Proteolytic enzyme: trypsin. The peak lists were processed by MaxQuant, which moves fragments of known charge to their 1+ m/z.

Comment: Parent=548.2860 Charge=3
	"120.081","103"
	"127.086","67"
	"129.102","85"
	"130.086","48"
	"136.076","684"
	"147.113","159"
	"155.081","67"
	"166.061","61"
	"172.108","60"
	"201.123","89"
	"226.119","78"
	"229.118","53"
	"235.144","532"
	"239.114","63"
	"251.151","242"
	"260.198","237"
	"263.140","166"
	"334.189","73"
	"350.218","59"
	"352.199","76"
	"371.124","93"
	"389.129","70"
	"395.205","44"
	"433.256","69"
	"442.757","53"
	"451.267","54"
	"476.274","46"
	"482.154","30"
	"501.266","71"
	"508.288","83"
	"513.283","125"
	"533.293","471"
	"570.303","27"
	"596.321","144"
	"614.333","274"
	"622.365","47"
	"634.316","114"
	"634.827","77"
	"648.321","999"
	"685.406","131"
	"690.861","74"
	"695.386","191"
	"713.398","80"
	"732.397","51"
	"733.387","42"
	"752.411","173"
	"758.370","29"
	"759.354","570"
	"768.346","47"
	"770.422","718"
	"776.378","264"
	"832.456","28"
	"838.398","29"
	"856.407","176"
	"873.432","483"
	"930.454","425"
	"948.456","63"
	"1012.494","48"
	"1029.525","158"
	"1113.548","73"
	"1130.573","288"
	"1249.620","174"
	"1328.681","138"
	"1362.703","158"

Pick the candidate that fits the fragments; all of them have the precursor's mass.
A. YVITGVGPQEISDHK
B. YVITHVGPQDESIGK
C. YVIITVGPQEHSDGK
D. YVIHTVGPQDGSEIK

D, YVIHTVGPQDGSEIK.

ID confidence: confident
Ion assignments:
648.321,y6
770.422,b7
136.076,Imm-Y
759.354,y7-NH3
235.144,a2
873.432,y8
533.293,y5
930.454,y9
1130.573,y11
614.333,b5
776.378,y7
251.151,int IH
260.198,y2
695.386,b6-H2O
856.407,y8-NH3
1249.620,y12-H2O
752.411,b7-H2O
263.140,b2
147.113,y1
1029.525,y10
1362.703,y13-H2O
596.321,b5-H2O
685.406,a6
513.283,b4
634.316,y12^2
201.123,int TV
129.102,y1-H2O
713.398,b6
226.119,int PQ
352.199,int IHT
690.861,y13^2
334.189,int IHT-H2O
1113.548,y11-NH3
389.129,int DGSE
127.086,int GP-CO
155.081,int GP
239.114,int HT
350.218,int VIH
451.267,int VIHT
130.086,y1-NH3
1012.494,y10-NH3
476.274,y4
395.205,int HTVG
758.370,y7-H2O